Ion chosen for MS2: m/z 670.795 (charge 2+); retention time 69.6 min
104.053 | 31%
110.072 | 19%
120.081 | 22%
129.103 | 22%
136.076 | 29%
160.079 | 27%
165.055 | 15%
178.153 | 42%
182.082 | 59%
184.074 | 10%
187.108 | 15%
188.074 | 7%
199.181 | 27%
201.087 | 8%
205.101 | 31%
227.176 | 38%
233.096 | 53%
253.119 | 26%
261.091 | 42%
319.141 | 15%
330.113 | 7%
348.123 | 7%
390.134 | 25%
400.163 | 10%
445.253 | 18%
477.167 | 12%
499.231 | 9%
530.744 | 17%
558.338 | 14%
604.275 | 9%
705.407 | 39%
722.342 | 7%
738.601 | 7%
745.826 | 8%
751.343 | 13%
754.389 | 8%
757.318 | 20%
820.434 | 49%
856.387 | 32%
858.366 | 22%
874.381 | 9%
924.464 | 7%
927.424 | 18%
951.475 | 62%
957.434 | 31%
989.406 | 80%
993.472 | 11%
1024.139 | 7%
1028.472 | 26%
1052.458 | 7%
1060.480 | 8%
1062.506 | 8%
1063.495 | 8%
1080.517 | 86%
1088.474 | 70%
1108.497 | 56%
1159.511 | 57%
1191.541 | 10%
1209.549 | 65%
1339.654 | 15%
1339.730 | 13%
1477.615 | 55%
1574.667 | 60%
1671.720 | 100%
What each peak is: 182.08 y(1) +Y | 253.12 y(2) +A | 604.28 y(5) +HDV | 751.34 y(6) +F | 993.47 y(8) +EI | 1108.50 y(9) +D | 1209.55 y(10) +T | 233.10 b(2) +MT | 348.12 b(3) +D | 477.17 b(4) +E | 874.38 b(7) +IFH | 989.41 b(8) +D | 1088.47 b(9) +V | 1159.51 b(10) +A | 1191.54 y(10)-H2O | 330.11 b(3)-H2O | 205.10 a(2) | 1060.48 a(9) | 400.16 internal-FHD | 499.23 internal-FHDV | 104.05 imm M | 110.07 imm H | 120.08 imm F | 136.08 imm Y
Peptide: MTDEIFHDVAY (0.99)
Mods: none; Theoretical neutral mass: 1339.5755 Da; Matched intensity: 40%; Bond coverage: 10 of 10; Measured neutral mass: 1339.575 Da

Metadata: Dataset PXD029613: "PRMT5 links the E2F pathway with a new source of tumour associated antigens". The biological source of the sample is Homo sapiens. Experimental condition: strain: HCT116; material: colon cancer cells. No protease digestion was performed before the peptides were measured. Instrument for these spectra: Orbitrap Fusion Lumos.